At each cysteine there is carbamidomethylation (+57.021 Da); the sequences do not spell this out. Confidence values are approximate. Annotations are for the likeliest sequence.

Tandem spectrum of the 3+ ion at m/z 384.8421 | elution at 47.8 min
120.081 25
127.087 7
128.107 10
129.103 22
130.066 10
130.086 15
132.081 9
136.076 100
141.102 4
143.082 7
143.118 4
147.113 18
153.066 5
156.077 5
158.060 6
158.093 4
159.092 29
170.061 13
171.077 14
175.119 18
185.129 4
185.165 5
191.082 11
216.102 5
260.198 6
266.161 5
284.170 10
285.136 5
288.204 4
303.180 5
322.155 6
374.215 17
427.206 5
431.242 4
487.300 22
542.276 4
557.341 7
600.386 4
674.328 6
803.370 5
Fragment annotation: {"147.11": "y1", "284.17": "y2", "431.24": "y3", "674.33": "y5", "803.37": "y6", "129.10": "y1-H2O", "130.09": "y1-NH3", "266.16": "y2-H2O", "542.28": "y4-H2O", "322.16": "a2", "285.14": "FH internal", "120.08": "Imm-F", "136.08": "Imm-Y", "159.09": "Imm-W"}
Best match: YWENEFHK
Certainty: secure, 99%
Modifications: none | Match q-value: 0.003 | Neutral mass: 1151.504 Da

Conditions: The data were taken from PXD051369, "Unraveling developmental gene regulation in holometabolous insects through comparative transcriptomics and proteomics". The biological source of the sample is Bombyx mori. Recorded for this sample: material: whole animal; time: pupa, day 3 post-pupation; stage: pupa. Proteolytic enzyme: trypsin. Run on Orbitrap Exploris 480, fragmented with HCD.